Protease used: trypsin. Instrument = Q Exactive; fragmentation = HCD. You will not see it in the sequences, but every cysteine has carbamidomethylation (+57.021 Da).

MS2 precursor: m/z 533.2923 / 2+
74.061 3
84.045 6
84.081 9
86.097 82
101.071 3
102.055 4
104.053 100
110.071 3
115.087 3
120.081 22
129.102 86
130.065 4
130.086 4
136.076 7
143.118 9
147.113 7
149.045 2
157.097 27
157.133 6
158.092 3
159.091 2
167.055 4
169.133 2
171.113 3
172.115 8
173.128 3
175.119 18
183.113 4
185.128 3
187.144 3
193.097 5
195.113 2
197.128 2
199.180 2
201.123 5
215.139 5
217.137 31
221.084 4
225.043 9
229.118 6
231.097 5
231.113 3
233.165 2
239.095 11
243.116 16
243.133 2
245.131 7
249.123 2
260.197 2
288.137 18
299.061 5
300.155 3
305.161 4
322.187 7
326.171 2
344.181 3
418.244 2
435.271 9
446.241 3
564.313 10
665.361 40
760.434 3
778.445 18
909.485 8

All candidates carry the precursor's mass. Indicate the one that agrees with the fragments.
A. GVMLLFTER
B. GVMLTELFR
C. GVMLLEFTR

(B)
The matched b and y ions number 6 for A, 9 for B and 6 for C.

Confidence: 0.99
Peak annotations:
- T immonium, 74.061
- E-H2O immonium, 84.045
- L/I immonium, 86.097
- E immonium, 102.055
- M immonium, 104.053
- F immonium, 120.081
- a2, 129.102
- b2, 157.097
- y1-NH3, 158.092
- y1, 175.119
- int LT-CO, 187.144
- int LT-H2O, 197.128
- int LT, 215.139
- int ML-CO, 217.137
- int TE, 231.097
- int EL, 243.133
- int ML, 245.131
- b3, 288.137
- y2-NH3, 305.161
- y2, 322.187
- int LTE-H2O, 326.171
- int LTE, 344.181
- y3-NH3, 418.244
- y3, 435.271
- y7-H2O²⁺, 446.241
- y4, 564.313
- y5, 665.361
- y6-H2O, 760.434
- y6, 778.445
- y7, 909.485